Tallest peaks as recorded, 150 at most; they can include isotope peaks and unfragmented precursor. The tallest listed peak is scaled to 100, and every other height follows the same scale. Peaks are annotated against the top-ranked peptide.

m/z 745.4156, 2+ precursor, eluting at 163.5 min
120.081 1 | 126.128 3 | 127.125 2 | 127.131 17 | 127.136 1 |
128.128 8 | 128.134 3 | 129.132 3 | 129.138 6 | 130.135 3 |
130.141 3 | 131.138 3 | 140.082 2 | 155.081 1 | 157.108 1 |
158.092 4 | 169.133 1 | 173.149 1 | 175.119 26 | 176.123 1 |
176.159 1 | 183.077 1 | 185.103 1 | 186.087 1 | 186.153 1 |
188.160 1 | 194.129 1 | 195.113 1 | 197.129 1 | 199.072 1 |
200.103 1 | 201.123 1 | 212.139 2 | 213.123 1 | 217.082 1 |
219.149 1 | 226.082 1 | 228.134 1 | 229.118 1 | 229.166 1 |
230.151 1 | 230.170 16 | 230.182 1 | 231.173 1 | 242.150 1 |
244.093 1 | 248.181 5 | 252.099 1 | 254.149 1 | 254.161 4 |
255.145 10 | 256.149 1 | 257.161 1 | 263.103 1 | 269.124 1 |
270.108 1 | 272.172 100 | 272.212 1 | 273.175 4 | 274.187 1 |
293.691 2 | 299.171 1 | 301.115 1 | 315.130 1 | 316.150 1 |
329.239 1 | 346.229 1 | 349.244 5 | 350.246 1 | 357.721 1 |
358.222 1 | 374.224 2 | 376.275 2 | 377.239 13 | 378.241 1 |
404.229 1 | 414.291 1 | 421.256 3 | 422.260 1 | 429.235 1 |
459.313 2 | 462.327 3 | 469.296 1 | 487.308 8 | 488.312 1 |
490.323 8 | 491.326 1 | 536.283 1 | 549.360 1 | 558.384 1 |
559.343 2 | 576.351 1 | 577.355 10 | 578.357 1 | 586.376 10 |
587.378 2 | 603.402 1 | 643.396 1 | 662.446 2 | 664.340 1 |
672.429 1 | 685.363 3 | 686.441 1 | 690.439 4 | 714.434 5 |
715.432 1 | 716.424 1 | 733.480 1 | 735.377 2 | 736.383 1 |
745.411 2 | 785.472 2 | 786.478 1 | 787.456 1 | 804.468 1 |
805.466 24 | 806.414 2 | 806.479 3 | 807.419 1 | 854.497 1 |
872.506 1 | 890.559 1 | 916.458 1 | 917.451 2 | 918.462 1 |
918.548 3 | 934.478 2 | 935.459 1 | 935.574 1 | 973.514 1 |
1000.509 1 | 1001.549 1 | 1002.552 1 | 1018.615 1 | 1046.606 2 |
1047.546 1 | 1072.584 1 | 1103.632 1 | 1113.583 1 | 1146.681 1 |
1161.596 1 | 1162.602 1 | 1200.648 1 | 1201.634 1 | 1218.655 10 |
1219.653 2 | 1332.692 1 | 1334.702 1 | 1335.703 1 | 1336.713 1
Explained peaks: 120.081 Imm-F, 126.128 reporter, 127.125 reporter, 127.131 reporter, 127.136 reporter, 128.128 reporter, 128.134 reporter, 129.132 reporter, 129.138 reporter, 130.135 reporter, 130.141 reporter, 131.138 reporter, 157.108 y1-H2O, 158.092 y1-NH3, 175.119 y1, 176.123 y1 M+1, 186.087 int. QG, 201.123 int. LS, 229.118 int. LD, 230.170 cleaved tag, 231.173 cleaved tag M+1, 242.150 int. LQ, 254.161 y2-H2O, 255.145 y2-NH3, 256.149 y2-NH3 M+1, 270.108 int. GDP, 272.172 y2, 273.175 y2 M+1, 299.171 int. LQG, 301.115 int. QGD, 316.150 int. SLD, 349.244 a1, 350.246 a1 M+1, 377.239 b1, 378.241 b1 M+1, 429.235 int. LSLD, 462.327 a2, 490.323 b2, 491.326 b2 M+1, 549.360 a3, 559.343 b3-H2O, 577.355 b3, 578.357 b3 M+1, 662.446 a4, 672.429 b4-H2O, 685.363 y6, 690.439 b4, 745.411 precursor++, 787.456 b5-H2O, 805.466 b5, 890.559 a6, 918.548 b6, 1000.509 y9, 1018.615 a7, 1046.606 b7, 1103.632 b8, 1113.583 y10, 1200.648 b9-H2O, 1201.634 b9-NH3, 1218.655 b9, 1219.653 b9 M+1
First choice: [TMT6plex]-FLSLDLQGDPR
Chance of being right: 99%
Alternatives: none found
Mods: a TMT 6/10/11-plex tag on the N-terminus
Formula: C64[13C]4H109N16[15N]O20
Theoretical neutral mass: 1488.8139 Da
Error: +1.8 ppm
Matched intensity: 76%
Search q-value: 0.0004
Source protein: Liver carboxylesterase 1 (CES1, P23141)
Taxon: Homo sapiens
Order taken from the database: none
Probably co-isolated: [TMT6plex]-GSLVQASEANLQAAQDFVR, charge 3, m/z 745.06; its peaks: 274.187 y2, 374.224 b2, 421.256 y3, 487.308 b3, 536.283 y4, 586.376 b4, 664.340 y5, 714.434 b5, 735.377 y6, 785.472 b6, 806.414 y7, 872.506 b7, 934.478 y8, 1001.549 b8, 1072.584 b9, 1161.596 y10

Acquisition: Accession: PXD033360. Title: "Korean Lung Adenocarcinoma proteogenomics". The sample was sourced from Homo sapiens. The sample: material: lung tissue; clinical group: never-smoker lung adenocarcinoma without EGFR or ALK alteration; extract: tryptic peptides, high-pH reversed-phase fraction, global proteome; fraction: 14. Digested with trypsin. Tandem mass spectra were obtained on Q Exactive by means of HCD fragmentation.